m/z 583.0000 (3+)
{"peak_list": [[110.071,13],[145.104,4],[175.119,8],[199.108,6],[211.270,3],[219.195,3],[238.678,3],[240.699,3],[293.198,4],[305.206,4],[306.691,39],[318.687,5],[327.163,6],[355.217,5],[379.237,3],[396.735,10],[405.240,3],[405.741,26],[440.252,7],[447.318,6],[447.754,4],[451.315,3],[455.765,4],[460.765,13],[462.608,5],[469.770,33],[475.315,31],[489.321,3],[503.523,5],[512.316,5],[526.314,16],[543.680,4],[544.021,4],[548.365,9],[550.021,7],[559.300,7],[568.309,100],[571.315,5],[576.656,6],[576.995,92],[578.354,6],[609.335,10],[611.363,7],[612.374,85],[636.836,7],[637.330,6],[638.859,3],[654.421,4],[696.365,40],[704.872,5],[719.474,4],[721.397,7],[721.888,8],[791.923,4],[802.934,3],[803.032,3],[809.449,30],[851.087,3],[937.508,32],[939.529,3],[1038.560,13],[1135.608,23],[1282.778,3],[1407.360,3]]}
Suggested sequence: [iTRAQ8plex]-GIHPTQISSSFLR [99%]
Modified residues: an iTRAQ 8-plex tag on the N-terminus
Formula: C71[13C]7H127N22[15N]O22
Calculated mass: 1745.9731 Da
Mass error: +2.9 ppm
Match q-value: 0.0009
Neutral mass: 1745.978 Da
Stretches of unproven order: G1-I2, S9-L12
Identified fragments:
mz,ion
110.07,immonium H
175.12,y1
199.11,internal PT
306.69,b3++
327.16,internal PTQ
355.22,b4++
396.74,b5-H2O++
405.74,b5++
440.25,internal PTQI
447.32,a2
460.77,b6-H2O++
469.77,b6++
475.32,b2
526.31,b7++
559.30,y10-H2O++
568.31,y10++
577.00,precursor-H2O+++
609.34,y5
612.37,b3
636.84,y11++
696.37,y6
809.45,y7
937.51,y8
1038.56,y9
1135.61,y10

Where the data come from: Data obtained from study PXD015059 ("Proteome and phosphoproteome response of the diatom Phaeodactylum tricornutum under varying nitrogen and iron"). Derived from Phaeodactylum tricornutum. The sample: material: cells. Digest: trypsin. Source instrument: LTQ Orbitrap Velos.